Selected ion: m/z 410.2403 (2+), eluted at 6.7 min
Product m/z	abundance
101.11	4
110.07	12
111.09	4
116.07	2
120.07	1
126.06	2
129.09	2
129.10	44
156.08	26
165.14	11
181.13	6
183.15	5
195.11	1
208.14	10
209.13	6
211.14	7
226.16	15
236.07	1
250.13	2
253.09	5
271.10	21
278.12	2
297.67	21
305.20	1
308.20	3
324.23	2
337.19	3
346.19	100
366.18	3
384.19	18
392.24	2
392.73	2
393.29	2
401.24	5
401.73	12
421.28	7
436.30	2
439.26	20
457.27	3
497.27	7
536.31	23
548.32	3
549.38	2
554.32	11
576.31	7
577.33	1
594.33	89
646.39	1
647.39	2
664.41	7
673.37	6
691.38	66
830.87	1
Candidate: KPPIIDH
How sure: 99%
Modified residues: none; Chemical formula: C38H62N10O10; Theoretical neutral mass: 818.4650 Da; Precursor mass error: +1.2 ppm; Matched intensity: 83%; Order not fixed by the main ion series: none
Fragment annotation:
| m/z | ion |
|---|---|
| 156.08 | y1 +H |
| 271.10 | y2 +D |
| 384.19 | y3 +I |
| 497.27 | y4 +I |
| 594.33 | y5 +P |
| 297.67 | y5 2+ |
| 691.38 | y6 +P |
| 346.19 | y6 2+ |
| 226.16 | b2 +KP |
| 436.30 | b4 +PI |
| 549.38 | b5 +I |
| 664.41 | b6 +D |
| 253.09 | y2-H2O |
| 366.18 | y3-H2O |
| 576.31 | y5-H2O |
| 673.37 | y6-H2O |
| 337.19 | y6-H2O 2+ |
| 208.14 | b2-H2O |
| 209.13 | b2-NH3 |
| 305.20 | b3-H2O |
| 646.39 | b6-H2O |
| 101.11 | a1 |
| 401.24 | p-H2O 2+ |
| 401.73 | p-NH3 2+ |
| 183.15 | int PI-CO |
| 195.11 | int PP |
| 211.14 | int PI |
| 308.20 | int PPI |
| 324.23 | int PII |
| 421.28 | int PPII |
| 439.26 | int PIID |
| 536.31 | int PPIID |
| 110.07 | imm. H |

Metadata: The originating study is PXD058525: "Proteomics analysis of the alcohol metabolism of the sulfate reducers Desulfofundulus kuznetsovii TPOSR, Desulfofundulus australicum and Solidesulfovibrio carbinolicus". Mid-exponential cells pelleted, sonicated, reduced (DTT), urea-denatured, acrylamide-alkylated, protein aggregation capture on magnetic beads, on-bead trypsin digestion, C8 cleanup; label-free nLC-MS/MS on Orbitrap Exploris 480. The digestion used trypsin. Spectra were acquired by HCD fragmentation; the instrument was Orbitrap Exploris 480.